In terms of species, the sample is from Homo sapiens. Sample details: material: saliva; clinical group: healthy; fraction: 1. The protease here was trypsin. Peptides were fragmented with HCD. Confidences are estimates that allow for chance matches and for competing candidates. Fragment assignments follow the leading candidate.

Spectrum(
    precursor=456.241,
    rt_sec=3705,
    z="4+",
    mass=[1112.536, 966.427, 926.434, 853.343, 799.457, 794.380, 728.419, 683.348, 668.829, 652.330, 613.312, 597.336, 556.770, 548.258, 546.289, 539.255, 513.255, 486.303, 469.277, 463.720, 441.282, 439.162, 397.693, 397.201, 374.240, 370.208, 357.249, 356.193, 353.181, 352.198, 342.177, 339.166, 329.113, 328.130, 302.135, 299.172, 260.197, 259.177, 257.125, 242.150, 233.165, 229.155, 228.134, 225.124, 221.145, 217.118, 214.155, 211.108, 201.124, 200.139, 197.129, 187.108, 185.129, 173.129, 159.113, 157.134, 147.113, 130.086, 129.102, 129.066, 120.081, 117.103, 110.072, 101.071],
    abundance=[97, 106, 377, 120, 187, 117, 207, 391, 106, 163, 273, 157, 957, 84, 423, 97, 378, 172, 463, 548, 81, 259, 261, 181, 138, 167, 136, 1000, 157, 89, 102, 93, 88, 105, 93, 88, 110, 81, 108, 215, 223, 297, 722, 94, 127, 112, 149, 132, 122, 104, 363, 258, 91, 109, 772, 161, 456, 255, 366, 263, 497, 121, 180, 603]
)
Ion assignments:
y(1): 147.113
y(2): 260.197
y(3): 374.240
y(5): 546.289
y(6): 683.348
y(6)²⁺: 342.177
y(8): 926.434
y(8)²⁺: 463.720
y(9)²⁺: 513.255
y(10): 1112.536
y(10)²⁺: 556.770
y(11)²⁺: 613.312
b(2): 228.134
b(3): 356.193
b(4): 469.277
b(5): 597.336
y(1)-H2O: 129.102
y(1)-NH3: 130.086
y(7)-NH3: 794.380
y(7)-H2O²⁺: 397.201
y(7)-NH3²⁺: 397.693
y(10)-NH3²⁺: 548.258
y(12)-NH3²⁺: 668.829
b(2)-NH3: 211.108
b(3)-NH3: 339.166
a(2): 200.139
a(4): 441.282
int. SV-CO: 159.113
int. IS-CO: 173.129
int. SV: 187.108
int. IS: 201.124
int. QL-CO: 214.155
int. QL: 242.150
int. QQ: 257.125
int. SVD: 302.135
int. QQL: 370.208
imm(Q): 101.071
imm(H): 110.072
Top candidate: VQQLQISVDQHGDNLK
Conf.: confident, 99%
Modified residues: none
Elemental formula: C77H128N24O27
Explained intensity: 72%
Backbone bonds with an ion: 12 of 15
Species: Homo sapiens